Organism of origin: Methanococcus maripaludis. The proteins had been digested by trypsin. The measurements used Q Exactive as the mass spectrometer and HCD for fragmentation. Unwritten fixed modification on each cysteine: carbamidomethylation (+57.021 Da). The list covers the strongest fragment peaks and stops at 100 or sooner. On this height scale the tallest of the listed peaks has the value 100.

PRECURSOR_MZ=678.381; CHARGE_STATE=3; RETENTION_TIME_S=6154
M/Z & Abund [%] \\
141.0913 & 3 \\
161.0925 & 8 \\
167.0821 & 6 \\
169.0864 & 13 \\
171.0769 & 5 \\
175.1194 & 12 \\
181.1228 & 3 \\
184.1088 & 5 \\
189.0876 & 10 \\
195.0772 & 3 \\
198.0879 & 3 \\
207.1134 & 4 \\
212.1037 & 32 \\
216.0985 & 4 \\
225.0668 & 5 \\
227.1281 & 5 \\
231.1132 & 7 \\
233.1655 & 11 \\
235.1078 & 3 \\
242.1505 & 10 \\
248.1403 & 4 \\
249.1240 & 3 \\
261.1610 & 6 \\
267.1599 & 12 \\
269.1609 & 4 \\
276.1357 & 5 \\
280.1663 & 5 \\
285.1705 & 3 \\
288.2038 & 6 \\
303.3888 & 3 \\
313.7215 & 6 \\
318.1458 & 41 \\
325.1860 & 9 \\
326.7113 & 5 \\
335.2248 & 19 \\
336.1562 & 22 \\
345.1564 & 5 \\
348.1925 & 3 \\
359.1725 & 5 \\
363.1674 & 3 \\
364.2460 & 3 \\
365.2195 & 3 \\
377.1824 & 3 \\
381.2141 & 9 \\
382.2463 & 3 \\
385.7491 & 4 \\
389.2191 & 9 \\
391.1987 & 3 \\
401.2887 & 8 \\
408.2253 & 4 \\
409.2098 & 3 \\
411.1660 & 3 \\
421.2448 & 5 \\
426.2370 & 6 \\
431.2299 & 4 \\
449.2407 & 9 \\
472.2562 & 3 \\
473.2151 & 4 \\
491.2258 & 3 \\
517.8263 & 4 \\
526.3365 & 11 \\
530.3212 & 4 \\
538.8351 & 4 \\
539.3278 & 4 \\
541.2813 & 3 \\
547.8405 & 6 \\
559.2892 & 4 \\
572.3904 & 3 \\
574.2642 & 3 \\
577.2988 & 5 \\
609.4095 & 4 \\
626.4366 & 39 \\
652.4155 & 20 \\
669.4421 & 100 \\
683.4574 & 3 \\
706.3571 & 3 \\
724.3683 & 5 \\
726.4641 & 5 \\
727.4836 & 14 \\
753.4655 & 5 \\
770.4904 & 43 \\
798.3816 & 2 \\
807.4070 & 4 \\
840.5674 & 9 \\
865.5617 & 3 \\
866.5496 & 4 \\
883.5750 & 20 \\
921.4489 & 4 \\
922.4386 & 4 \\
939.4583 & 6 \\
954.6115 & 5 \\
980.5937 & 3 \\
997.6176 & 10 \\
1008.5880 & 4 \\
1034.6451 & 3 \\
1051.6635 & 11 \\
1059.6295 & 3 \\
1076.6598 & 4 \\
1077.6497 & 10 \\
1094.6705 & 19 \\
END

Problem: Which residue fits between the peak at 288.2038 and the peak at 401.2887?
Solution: Measured gap 113.0849 versus residue mass 113.0841: a match to leucine or isoleucine (L/I).

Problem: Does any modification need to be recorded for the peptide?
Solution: Yes. To report: carbamylation on K14.

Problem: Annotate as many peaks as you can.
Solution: a(2) (161.0925); b(2)-H2O (171.0769); y(1) (175.1194); int NP-CO (184.1088); b(2) (189.0876); int TN-H2O (198.0879); int SF-CO (207.1134); int NP (212.1037); int TN (216.0985); int FT-H2O (231.1132); int FL-CO (233.1655); int SF (235.1078); int LQ (242.1505); int QF-CO (248.1403); int FT (249.1240); int FL (261.1610); int PK(carb) (269.1609); int QF (276.1357); y(2) (288.2038); b(3)-H2O (318.1458); int PNL (325.1860); y(5)-NH3++ (326.7113); y(5)++ (335.2248); b(3) (336.1562); int FTN-H2O (345.1564); int SFL (348.1925); int QFT-H2O (359.1725); int FTN (363.1674); int QFT (377.1824); int PK(carb)L (382.2463); y(6)++ (385.7491); int FLQ (389.2191); y(3) (401.2887); a(4) (421.2448); int PNLT (426.2370); b(4)-H2O (431.2299); b(4) (449.2407); int QFTN (491.2258); y(9)-H2O++ (538.8351); y(9)-NH3++ (539.3278); y(9)++ (547.8405); b(5)-H2O (559.2892); y(4) (572.3904); b(5) (577.2988); y(5)-NH3 (652.4155); y(5) (669.4421); b(6)-H2O (706.3571); b(6) (724.3683); y(6)-NH3 (753.4655); y(6) (770.4904); b(7)-H2O (807.4070); y(7)-H2O (865.5617); y(7)-NH3 (866.5496); y(7) (883.5750); b(8)-H2O (921.4489); b(8)-NH3 (922.4386); b(8) (939.4583); y(8)-NH3 (980.5937); y(8) (997.6176); y(9)-H2O (1076.6598); y(9)-NH3 (1077.6497); y(9) (1094.6705)

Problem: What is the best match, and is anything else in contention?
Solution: TSFLQFTNPNLTPK(carb)LLR, 90%